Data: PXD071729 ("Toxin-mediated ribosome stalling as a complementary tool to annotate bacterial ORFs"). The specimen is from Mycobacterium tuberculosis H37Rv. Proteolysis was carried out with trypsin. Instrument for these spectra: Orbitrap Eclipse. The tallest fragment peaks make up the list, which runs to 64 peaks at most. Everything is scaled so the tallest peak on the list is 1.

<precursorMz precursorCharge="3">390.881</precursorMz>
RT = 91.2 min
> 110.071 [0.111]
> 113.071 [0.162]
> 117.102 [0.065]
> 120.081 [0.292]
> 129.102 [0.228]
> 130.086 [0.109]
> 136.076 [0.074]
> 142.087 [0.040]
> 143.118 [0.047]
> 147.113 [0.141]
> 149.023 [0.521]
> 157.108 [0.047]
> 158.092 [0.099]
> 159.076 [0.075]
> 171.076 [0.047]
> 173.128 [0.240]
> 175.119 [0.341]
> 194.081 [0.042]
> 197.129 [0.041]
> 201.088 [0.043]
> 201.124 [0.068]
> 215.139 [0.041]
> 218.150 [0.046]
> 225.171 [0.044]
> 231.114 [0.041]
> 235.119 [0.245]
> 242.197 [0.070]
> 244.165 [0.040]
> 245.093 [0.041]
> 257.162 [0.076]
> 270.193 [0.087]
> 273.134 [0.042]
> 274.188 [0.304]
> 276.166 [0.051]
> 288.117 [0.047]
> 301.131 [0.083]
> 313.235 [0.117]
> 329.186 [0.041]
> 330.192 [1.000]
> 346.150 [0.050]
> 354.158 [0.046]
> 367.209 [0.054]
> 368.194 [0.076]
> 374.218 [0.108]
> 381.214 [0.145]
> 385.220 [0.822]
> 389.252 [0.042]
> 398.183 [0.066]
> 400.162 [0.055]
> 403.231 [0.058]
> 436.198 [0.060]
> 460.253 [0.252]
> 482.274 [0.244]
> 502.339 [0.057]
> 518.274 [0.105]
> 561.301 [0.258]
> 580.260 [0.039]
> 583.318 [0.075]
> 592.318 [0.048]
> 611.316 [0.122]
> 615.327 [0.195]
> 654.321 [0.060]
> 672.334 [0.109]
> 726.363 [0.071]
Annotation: y1 (147.113), y2 (218.150), y3 (381.214), y4 (518.274), y5 (615.327), y1-H2O (129.102), y1-NH3 (130.086), y2-NH3 (201.124), y6-NH3 (726.363), H immonium (110.071), Y immonium (136.076)
Candidate peptides:
* VQSLQPHYAK, 90%
Mods: none; Elemental formula: C53H83N15O15; Calculated monoisotopic mass: 1169.6193 Da; Intensity explained: 15%; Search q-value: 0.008; Protein: Cyclopropane mycolic acid synthase 1 (cmaA1, P9WPB7); Protein positions: 225-234; Species: Mycobacterium tuberculosis; Neutral mass: 1169.621 Da; Order not fixed by the main ion series: V1-Q5